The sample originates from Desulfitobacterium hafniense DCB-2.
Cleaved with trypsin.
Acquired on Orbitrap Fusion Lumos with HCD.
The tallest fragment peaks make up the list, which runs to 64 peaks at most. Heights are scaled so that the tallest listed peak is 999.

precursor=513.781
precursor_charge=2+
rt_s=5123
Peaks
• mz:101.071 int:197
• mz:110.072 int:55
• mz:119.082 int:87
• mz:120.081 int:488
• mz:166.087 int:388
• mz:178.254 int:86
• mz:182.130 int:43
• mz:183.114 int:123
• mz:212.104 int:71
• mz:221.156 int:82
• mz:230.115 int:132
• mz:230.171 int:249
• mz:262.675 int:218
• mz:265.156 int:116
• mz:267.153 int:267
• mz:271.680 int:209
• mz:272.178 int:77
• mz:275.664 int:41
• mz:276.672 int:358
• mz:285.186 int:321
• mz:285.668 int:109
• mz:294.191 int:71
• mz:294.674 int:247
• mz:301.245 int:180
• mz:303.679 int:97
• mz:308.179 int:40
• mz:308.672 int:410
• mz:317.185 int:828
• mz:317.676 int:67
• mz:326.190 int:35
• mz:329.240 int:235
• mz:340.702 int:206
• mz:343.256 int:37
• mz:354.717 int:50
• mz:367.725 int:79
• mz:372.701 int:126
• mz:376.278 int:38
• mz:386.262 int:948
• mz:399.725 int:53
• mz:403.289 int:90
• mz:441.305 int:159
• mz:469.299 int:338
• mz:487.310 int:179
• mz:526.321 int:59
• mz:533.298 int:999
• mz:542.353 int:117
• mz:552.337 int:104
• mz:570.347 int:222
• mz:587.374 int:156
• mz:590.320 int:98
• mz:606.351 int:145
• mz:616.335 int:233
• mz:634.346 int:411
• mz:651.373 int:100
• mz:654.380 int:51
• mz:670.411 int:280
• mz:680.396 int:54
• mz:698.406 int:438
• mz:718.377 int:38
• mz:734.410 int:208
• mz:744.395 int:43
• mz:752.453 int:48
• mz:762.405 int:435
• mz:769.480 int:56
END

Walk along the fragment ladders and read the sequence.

The precursor appears at m/z 513.781 with charge 2+; its neutral mass is 1025.547 Da.

For the b series, read from the N-terminus and start from a proton (1.007):
b1 329.240: +328.233 = V with the terminal +229.16
b2 386.262: +57.022 = G
b3 533.298: +147.036 = M(+15.99)
b4 634.346: +101.048 = T
b5 762.405: +128.059 = Q
Subtracting water and the last b ion from MH+: 246.14 = possibly F + V (order not shown)

Putting the steps together: [TMT6plex]-VGM[Oxidation]TQ<246.14>. This is not a full sequence.

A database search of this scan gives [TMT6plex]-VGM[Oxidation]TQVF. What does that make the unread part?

VF accounts for the 246.14 gap (calc. 246.137).
The peptide's calculated mass is 1025.542 Da.

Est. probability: 99%
Marked peaks:
101.071: imm. Q
120.081: imm. F
166.087: y1
230.171: intact tag
265.156: y2
301.245: a1
329.240: b1
386.262: b2
469.299: b3-CH4SO
533.298: b3
570.347: b4-CH4SO
606.351: a4
616.335: b4-H2O
634.346: b4
698.406: b5-CH4SO
734.410: a5
744.395: b5-H2O
762.405: b5